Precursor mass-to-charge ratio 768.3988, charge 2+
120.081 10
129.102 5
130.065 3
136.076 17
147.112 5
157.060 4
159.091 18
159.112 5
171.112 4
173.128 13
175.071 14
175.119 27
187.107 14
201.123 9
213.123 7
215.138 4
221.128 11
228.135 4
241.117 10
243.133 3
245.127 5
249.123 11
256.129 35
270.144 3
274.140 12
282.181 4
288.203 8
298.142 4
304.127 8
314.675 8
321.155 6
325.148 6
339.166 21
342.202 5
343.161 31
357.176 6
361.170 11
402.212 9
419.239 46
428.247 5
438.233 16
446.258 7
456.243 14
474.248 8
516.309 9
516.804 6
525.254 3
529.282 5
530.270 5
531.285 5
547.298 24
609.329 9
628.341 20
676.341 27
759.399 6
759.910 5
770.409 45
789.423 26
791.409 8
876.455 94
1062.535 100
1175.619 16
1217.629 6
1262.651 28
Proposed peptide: SSVSLWSLEQPFR (confidence 0.99)
PTMs: none | Elemental formula: C70H106N18O21 | Monoisotopic mass: 1534.7780 Da | Mass error: +3.3 ppm | Intensity explained: 65% | Bond coverage: 10 of 12 | Measured neutral mass: 1534.783 Da | Order taken from the database: P11-F12
Assigned peaks:
120.081 10 immonium F
129.102 5 ?
130.065 3 ?
136.076 17 ?
147.112 5 ?
157.060 4 b2-H2O
159.091 18 immonium W
159.112 5 SV-CO internal
171.112 4 ?
173.128 13 SL-CO internal
175.071 14 b2
175.119 27 y1
187.107 14 SV internal
201.123 9 SL internal
213.123 7 ?
215.138 4 LE-CO internal
221.128 11 ?
228.135 4 ?
241.117 10 ?
243.133 3 LE internal
245.127 5 PF internal
249.123 11 ?
256.129 35 b3-H2O
270.144 3 ?
274.140 12 b3
282.181 4 ?
288.203 8 ?
298.142 4 ?
304.127 8 ?
314.675 8 ?
321.155 6 ?
325.148 6 ?
339.166 21 ?
342.202 5 ?
343.161 31 b4-H2O
357.176 6 ?
361.170 11 b4
402.212 9 y3-NH3
419.239 46 y3
428.247 5 ?
438.233 16 ?
446.258 7 ?
456.243 14 b5-H2O
474.248 8 ?
516.309 9 ?
516.804 6 ?
525.254 3 ?
529.282 5 ?
530.270 5 y4-NH3
531.285 5 ?
547.298 24 y4
609.329 9 ?
628.341 20 ?
676.341 27 y5
759.399 6 ?
759.910 5 ?
770.409 45 ?
789.423 26 y6
791.409 8 ?
876.455 94 y7
1062.535 100 y8
1175.619 16 y9
1217.629 6 ?
1262.651 28 y10

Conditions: The sample is from Homo sapiens. Sample conditions: material: peripheral blood mononuclear cell nuclear extract; treatment: none (nuclear proteome); extract: nuclear extract, FASP digest; method: label-free, SAX fractionation; fraction: SAX pH 6. Fragmented using HCD.